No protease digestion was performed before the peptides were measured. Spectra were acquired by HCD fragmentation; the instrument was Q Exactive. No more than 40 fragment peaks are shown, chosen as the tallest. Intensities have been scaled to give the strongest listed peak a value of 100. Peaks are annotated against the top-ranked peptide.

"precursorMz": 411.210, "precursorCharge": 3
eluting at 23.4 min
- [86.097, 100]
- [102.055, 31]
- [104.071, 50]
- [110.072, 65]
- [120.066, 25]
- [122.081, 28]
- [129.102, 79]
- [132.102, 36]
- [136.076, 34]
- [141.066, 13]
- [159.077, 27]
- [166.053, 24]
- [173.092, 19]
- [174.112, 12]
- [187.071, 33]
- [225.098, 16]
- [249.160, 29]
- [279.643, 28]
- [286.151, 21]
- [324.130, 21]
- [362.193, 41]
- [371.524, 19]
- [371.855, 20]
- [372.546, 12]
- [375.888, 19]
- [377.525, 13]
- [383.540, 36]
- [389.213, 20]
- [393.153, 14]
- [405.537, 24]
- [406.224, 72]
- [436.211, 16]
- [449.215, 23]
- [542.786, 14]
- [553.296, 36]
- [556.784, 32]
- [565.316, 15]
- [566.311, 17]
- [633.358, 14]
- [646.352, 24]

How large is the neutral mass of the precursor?
Computed: 1230.608 Da. Method: (m/z − 1.00728) × 3.

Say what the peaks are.
86.097 immonium L/I; 110.072 immonium H; 136.076 immonium Y; 556.784 b8 2+; 102.055 y1-H2O; 120.066 y1; 646.352 y5; 405.537 prec-NH3 3+; 449.215 b3; 286.151 b2; 436.211 b6 2+

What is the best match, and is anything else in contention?
REYHERLQT 0.99

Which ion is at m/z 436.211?
m/z 436.211 corresponds to b6 2+, i.e. the first 6 residues (REYHER), charge 2+.

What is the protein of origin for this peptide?
Histone acetyltransferase type B catalytic subunit (HAT1, O14929), residues 172 to 180.